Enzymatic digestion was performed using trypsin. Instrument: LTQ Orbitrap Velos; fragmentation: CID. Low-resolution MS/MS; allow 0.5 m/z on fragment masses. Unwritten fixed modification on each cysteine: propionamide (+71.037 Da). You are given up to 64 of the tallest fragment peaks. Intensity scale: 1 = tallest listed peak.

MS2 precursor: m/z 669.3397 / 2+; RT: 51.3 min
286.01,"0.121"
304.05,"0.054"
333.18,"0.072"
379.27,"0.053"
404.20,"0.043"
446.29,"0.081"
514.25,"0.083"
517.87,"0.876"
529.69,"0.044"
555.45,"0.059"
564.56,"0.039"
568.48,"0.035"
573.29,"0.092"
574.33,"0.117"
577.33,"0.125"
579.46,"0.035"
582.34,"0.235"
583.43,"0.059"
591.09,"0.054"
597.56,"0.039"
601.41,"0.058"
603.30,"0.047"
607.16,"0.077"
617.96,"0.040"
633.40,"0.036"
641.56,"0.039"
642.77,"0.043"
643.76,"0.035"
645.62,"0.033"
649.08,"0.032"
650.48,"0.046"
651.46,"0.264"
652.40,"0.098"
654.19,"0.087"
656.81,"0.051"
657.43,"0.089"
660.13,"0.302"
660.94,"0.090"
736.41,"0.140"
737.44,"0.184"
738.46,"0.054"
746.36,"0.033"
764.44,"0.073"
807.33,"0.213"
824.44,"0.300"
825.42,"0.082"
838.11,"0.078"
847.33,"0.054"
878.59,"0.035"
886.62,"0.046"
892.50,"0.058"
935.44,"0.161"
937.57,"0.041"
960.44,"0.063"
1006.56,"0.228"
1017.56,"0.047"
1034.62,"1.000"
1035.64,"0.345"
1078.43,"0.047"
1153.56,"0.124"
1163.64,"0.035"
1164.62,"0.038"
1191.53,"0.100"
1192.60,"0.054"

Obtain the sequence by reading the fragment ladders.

Precursor at m/z 669.3397 and 2+, hence neutral mass 1336.665 Da.

The y series goes from the C-terminus, and its starting value is water plus a proton (19.018):
y(n) 446.29: +427.27 = a gap of unknown composition
y(n) 574.33: +128.04 = K/Q
y(n) 737.44: +163.11 = Y
y(n) 824.44: +87.00 = S
y(n) 937.57: +113.13 = L/I
y(n) 1034.62: +97.05 = P
y(n) 1163.64: +129.02 = E
Remainder from the last y ion to MH+: 174.03 = possibly C(+71.04), or S + S

b-ion ladder, read starting at the N-terminus, from a single proton (1.007):
b(n) 304.05: +303.04 = a gap that may be C(+71.04) + E, or F + R, or M(+15.99) + R (this step gives no order)
b(n) 514.25: +210.20 = a gap that may be L/I + P (this step gives no order)
b(n) 601.41: +87.16 = S
b(n) 764.44: +163.03 = Y
b(n) 892.50: +128.06 = K/Q
b(n) 1078.43: +185.93 = W
b(n) 1191.53: +113.10 = L/I
The gap from the last b ion to the whole peptide (MH+, less water) is 128.13, which corresponds to K/Q

What the steps support is [gap 174.03]EPLSY(K/Q)WL(K/Q); they leave the rest open. Any L could be I.

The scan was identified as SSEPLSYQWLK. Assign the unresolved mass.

SS weighs 174.064, for the gap of 174.03.
The whole peptide comes to 1336.666 Da, against 1336.665 measured.

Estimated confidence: very high
Labelled peaks: {"y3": 446.29, "y4": 574.33, "y5": 737.44, "y6": 824.44, "y7": 937.57, "y8": 1034.62, "y8++": 517.87, "y9": 1163.64, "y9++": 582.34, "b3": 304.05, "b5": 514.25, "b6": 601.41, "b7": 764.44, "b8": 892.50, "b9": 1078.43, "b10": 1191.53, "y6-NH3": 807.33, "y8-NH3": 1017.56, "b3-H2O": 286.01, "b7-H2O": 746.36, "a7": 736.41, "a6 or y9-H2O++": 573.29, "prec-H2O++": 660.13, "y5 isotope": 738.46, "y6 isotope": 825.42, "y8 isotope": 1035.64, "b10 isotope": 1192.60}